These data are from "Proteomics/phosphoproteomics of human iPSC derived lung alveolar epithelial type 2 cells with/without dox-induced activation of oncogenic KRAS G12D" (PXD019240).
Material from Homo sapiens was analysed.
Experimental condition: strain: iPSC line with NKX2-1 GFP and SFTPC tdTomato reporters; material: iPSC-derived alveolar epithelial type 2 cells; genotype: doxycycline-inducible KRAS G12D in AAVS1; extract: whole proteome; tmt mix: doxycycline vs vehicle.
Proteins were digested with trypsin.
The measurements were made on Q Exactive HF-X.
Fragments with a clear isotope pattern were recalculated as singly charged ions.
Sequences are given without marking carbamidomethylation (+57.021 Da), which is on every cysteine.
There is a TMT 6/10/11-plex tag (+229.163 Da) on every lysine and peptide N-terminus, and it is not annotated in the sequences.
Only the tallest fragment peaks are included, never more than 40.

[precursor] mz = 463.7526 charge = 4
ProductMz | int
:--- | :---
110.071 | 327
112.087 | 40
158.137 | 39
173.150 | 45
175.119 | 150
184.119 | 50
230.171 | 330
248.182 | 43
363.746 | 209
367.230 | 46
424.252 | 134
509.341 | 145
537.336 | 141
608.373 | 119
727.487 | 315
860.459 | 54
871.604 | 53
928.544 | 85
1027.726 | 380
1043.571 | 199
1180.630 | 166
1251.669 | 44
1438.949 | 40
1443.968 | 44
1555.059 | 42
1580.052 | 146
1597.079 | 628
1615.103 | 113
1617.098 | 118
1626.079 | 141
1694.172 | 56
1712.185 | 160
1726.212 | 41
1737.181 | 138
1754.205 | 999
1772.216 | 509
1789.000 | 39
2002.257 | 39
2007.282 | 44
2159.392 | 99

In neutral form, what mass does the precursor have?
Mass (neutral) 1850.981 Da, computed as (m/z − 1.00728) × 4.

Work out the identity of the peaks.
[(175.119, "y1"), (367.230, "b1"), (184.119, "b1++"), (424.252, "b2"), (537.336, "b3"), (608.373, "b4"), (860.459, "b6"), (928.544, "y6-CH4SO"), (1043.571, "y7-CH4SO"), (1180.630, "y8-CH4SO"), (1251.669, "y9-CH4SO"), (509.341, "a3"), (110.071, "immonium H"), (112.087, "immonium R-NH3"), (230.171, "whole tag")]

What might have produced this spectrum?
HGLAHDEM(ox)KSPR
Assignment confidence: 0.99